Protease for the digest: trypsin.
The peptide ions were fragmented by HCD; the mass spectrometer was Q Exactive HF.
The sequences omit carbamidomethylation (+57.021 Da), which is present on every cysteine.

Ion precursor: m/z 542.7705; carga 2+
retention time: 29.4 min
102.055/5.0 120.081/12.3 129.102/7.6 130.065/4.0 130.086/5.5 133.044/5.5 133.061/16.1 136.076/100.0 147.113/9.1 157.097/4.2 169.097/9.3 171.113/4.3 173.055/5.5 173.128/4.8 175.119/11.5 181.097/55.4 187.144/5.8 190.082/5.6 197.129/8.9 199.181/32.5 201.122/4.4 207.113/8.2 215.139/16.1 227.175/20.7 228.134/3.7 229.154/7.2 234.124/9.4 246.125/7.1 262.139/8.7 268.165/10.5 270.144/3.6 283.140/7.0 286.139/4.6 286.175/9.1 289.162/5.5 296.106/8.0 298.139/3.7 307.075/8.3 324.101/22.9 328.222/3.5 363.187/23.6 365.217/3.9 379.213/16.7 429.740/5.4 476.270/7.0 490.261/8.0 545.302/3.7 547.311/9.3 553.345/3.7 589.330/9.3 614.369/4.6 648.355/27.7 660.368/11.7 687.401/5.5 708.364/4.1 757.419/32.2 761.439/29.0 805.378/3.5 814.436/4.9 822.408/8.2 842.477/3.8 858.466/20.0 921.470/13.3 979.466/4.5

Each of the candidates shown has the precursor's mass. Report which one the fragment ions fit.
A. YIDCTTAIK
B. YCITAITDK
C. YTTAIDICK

YCITAITDK, choice B.

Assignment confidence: 0.99
Ion assignments:
y1-H2O: 129.102
y1-NH3: 130.086
immonium C(cam): 133.044
immonium Y: 136.076
y1: 147.113
y2: 262.139
ITA-H2O internal: 268.165
ITA internal: 286.175
a2: 296.106
b2: 324.101
y3: 363.187
y4: 476.270
y5: 547.311
y6: 648.355
y7: 761.439
y8: 921.470